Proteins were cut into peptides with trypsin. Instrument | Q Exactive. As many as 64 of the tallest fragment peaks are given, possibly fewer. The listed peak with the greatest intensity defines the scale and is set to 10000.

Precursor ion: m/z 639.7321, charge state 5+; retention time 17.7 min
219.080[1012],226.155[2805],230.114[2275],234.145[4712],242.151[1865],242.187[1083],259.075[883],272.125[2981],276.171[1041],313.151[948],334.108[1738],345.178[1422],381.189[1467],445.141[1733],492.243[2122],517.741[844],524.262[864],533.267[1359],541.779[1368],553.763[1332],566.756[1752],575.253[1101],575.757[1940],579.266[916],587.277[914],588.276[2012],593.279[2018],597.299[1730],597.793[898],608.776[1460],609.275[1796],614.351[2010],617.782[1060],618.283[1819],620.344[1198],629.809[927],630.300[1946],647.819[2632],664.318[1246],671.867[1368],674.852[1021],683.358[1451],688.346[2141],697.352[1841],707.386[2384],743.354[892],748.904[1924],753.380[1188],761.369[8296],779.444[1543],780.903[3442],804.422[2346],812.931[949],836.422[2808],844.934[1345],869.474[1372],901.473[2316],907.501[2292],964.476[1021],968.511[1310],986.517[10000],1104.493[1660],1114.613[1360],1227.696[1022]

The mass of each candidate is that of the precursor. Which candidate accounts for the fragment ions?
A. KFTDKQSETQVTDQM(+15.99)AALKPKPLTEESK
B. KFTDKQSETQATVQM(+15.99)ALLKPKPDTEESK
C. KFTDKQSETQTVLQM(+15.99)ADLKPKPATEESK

C; KFTDKQSETQTVLQM(+15.99)ADLKPKPATEESK. A count of matched b and y ions gives 10 for A, 8 for B and 22 for C.

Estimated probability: 99%
Fragment annotation: 219.080 int(M(+15.99)A); 226.155 int(KP); 230.114 int(TQ); 234.145 y2; 242.151 int(LQ); 242.187 int(LK); 276.171 b2; 334.108 int(M(+15.99)AD); 345.178 y3-H2O; 381.189 y7^2+; 492.243 b4; 524.262 b9-H2O^2+; 533.267 b9^2+; 593.279 y5; 597.299 b10^2+; 614.351 y11^2+; 620.344 b5; 647.819 b11^2+; 664.318 y6; 671.867 y12^2+; 688.346 b12-H2O^2+; 697.352 b12^2+; 707.386 y13^2+; 743.354 y7-H2O; 748.904 y14-CH4SO^2+; 761.369 y7; 780.903 y14^2+; 812.931 y15-CH4SO^2+; 836.422 y15-NH3^2+; 844.934 y15^2+; 869.474 y16-CH4SO^2+; 901.473 y16^2+; 964.476 b8; 968.511 y9-H2O; 986.517 y9; 1114.613 y10; 1227.696 y11